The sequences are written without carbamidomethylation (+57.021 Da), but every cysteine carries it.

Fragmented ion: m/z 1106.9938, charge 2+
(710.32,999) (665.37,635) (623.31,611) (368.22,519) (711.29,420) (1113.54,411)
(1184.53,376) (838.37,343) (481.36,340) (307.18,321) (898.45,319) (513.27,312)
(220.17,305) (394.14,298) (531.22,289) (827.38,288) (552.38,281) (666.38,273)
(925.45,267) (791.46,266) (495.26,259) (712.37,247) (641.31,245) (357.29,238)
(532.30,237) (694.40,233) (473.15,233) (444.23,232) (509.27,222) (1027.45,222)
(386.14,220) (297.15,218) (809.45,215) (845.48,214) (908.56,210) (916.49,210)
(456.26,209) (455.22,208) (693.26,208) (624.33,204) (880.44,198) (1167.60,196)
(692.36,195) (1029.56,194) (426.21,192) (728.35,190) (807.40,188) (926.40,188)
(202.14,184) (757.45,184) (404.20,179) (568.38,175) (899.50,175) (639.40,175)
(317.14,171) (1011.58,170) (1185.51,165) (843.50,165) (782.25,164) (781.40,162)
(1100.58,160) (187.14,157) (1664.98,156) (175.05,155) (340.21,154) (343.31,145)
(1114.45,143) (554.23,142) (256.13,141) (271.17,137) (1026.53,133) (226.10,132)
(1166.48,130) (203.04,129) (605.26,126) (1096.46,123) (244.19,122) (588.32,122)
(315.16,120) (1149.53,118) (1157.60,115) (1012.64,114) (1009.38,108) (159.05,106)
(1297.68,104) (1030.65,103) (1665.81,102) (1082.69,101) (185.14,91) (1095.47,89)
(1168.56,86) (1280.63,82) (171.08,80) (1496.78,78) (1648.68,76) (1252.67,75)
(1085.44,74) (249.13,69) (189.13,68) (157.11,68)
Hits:
1) SVSTSSPAGAAIASTSGASNN[+0.9840]SSSN (80%)
2) SVSTSSPAGAAIASTSGASN[+0.9840]NSSSN (15%)
The site of the modification is ambiguous.
Protein's organism: Homo sapiens
Precursor neutral mass: 2211.973 Da
Annotated peaks for the first candidate:
187.14 b2
202.14 y2-H2O
220.17 y2
256.13 b3-H2O
307.18 y3
357.29 b4-H2O
394.14 y4
444.23 b5-H2O
509.27 y5
531.22 b6-H2O
605.26 y6-H2O
623.31 y6
624.33 y6 isotope
693.26 y7-NH3
710.32 y7
711.29 y7 isotope
781.40 y8
827.38 b10-H2O
838.37 y9
845.48 b10
898.45 b11-H2O
899.50 b11-H2O isotope
916.49 b11
925.45 y10
926.40 y10 isotope
1011.58 b12-H2O
1012.64 b12-H2O isotope
1026.53 y11
1029.56 b12
1030.65 b12 isotope
1082.69 b13-H2O
1095.47 y12-H2O
1096.46 y12-NH3
1100.58 b13
1113.54 y12
1114.45 y12 isotope
1166.48 y13-H2O
1184.53 y13
1185.51 y13 isotope
1297.68 y14
1496.78 y17

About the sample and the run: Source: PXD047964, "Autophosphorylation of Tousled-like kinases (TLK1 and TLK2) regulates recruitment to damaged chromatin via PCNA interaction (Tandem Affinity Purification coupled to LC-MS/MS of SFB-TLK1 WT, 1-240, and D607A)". The biological source of the sample is Homo sapiens. Conditions of this sample: strain: HEK293T; material: cells; treatment: tandem affinity purification with SFB-TLK1 bait; extract: streptavidin and S-protein affinity purified complexes. The protein sample was treated with trypsin for digestion. Analysis was carried out on Orbitrap Fusion Lumos. Fragment masses are of low resolution, good to about 0.5 m/z.